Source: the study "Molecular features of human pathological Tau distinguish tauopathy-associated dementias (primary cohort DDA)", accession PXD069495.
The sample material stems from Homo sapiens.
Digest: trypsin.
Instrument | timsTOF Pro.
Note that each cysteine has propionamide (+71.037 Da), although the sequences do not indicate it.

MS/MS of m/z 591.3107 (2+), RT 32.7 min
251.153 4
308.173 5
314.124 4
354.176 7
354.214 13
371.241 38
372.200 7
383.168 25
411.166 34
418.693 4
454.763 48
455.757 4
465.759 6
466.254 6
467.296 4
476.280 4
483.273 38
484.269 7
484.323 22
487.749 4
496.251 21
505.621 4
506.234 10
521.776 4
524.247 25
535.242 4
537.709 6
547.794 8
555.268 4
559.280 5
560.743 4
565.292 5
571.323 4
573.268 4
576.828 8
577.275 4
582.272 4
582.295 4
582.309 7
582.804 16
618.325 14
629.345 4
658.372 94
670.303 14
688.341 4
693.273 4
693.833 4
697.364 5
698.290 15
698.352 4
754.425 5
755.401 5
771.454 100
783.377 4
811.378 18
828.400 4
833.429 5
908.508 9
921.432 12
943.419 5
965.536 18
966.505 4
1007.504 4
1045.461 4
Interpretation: SEGHLCLPVR, 0.99
PTMs: only the fixed ones | Calculated monoisotopic mass: 1180.6023 Da | Mass error: +3.9 ppm | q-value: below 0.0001 | Neutral mass: 1180.607 Da | Order taken from the database: P8-V9
Fragment assignments: 371.241: y3, 484.323: y4, 658.372: y5, 771.454: y6, 908.508: y7, 454.763: y7 2+, 965.536: y8, 483.273: y8 2+, 547.794: y9 2+, 411.166: b4, 524.247: b5, 698.290: b6, 811.378: b7, 1007.504: b9, 354.214: y3-NH3, 467.296: y4-NH3, 754.425: y6-NH3, 506.234: b5-H2O, 383.168: a4, 496.251: a5, 670.303: a6, 582.309: precursor-H2O 2+, 582.804: precursor-NH3 2+, 251.153: HL internal, 308.173: GHL internal